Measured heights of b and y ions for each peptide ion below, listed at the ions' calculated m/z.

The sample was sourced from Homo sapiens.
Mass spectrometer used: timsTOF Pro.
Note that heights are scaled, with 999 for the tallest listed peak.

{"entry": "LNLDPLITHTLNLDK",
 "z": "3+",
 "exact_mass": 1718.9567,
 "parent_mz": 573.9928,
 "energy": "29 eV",
 "mz": [262.1397, 471.2562, 553.2980, 602.3508, 632.8666, 690.3801, 703.3985, 746.9221, 787.4329, 803.9436, 840.4574, 941.5051, 1054.5891, 1118.6205, 1264.7260],
 "int": [425, 692, 294, 219, 902, 587, 202, 999, 486, 430, 245, 517, 350, 92, 223],
 "annotation": ["y2", "y8 2+", "b5", "y5", "y11 2+", "y12 2+", "y6", "y13 2+", "b14 2+", "y14 2+", "y7", "y8", "y9", "b10", "y11"]}

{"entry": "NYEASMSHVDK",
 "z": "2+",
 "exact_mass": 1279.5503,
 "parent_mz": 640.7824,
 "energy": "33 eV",
 "mz": [278.1135, 407.1561, 478.1932, 498.2671, 585.2991, 716.3396, 803.3716, 874.4088, 1003.4513, 1019.4251, 1166.5146],
 "int": [443, 885, 653, 670, 551, 409, 999, 307, 369, 369, 340],
 "annotation": ["b2", "b3", "b4", "y4", "y5", "y6", "y7", "y8", "y9", "b9", "y10"]}

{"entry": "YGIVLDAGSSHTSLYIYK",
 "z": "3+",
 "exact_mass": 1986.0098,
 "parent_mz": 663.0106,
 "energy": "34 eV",
 "mz": [310.1761, 334.1761, 423.2602, 599.8088, 663.8381, 732.3926, 777.8936, 827.4278, 839.4278, 1024.5463, 1198.6102, 1255.6317],
 "int": [999, 860, 272, 333, 727, 483, 344, 522, 316, 782, 328, 394],
 "annotation": ["y2", "b3", "y3", "y10 2+", "y12 2+", "b7", "y14 2+", "y15 2+", "b16 2+", "y8", "y10", "y11"]}

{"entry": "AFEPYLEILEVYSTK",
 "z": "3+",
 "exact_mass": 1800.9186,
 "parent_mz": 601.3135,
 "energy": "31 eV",
 "mz": [498.2558, 597.3243, 721.3555, 726.3668, 839.4509, 850.3981, 952.5350, 963.4822, 1081.5775],
 "int": [583, 657, 407, 481, 999, 629, 731, 629, 731],
 "annotation": ["y4", "y5", "b6", "y6", "y7", "b7", "y8", "b8", "y9"]}